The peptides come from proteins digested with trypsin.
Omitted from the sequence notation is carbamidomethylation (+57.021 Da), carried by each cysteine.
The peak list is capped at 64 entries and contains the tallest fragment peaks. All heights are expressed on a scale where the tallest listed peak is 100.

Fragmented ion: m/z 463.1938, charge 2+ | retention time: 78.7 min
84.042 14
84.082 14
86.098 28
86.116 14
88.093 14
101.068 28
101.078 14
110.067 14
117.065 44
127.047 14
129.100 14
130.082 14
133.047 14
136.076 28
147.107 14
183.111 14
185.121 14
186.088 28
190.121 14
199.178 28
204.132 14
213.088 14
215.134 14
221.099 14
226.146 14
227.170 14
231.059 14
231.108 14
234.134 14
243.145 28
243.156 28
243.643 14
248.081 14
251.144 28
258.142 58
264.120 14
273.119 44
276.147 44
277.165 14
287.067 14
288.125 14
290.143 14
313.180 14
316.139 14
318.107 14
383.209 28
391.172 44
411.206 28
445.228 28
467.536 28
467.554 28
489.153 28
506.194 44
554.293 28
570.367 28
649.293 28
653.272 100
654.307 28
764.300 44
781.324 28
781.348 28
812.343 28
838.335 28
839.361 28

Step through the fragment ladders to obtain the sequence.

The precursor m/z of 463.1938 at charge 2+ translates to a neutral mass of 924.373 Da.

y series, read from the C-terminus, starting from water plus a proton (19.018):
y1 147.107: +128.089 = K
y2 276.147: +129.040 = E
y3 391.172: +115.025 = D
y4 506.194: +115.022 = D
y5 653.272: +147.078 = F
y6 781.348: +128.076 = Q
Remainder from the last y ion to MH+: 144.03 = residues left unassigned

These steps get as far as {144.03}QFDDEK, leaving the gaps open.

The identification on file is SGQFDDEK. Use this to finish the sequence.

The gap of 144.03 is SG, calculated 144.053.
The whole peptide comes to 924.382 Da, against 924.373 measured.

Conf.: 99%
Matched peaks: 84.042 -> E-H2O immonium, 101.068 -> Q immonium, 117.065 -> a2, 127.047 -> b2-H2O, 129.100 -> y1-H2O, 130.082 -> y1-NH3, 147.107 -> y1, 258.142 -> y2-H2O, 273.119 -> b3, 276.147 -> y2, 391.172 -> y3, 489.153 -> y4-NH3, 506.194 -> y4, 653.272 -> y5, 764.300 -> y6-NH3, 781.348 -> y6, 838.335 -> y7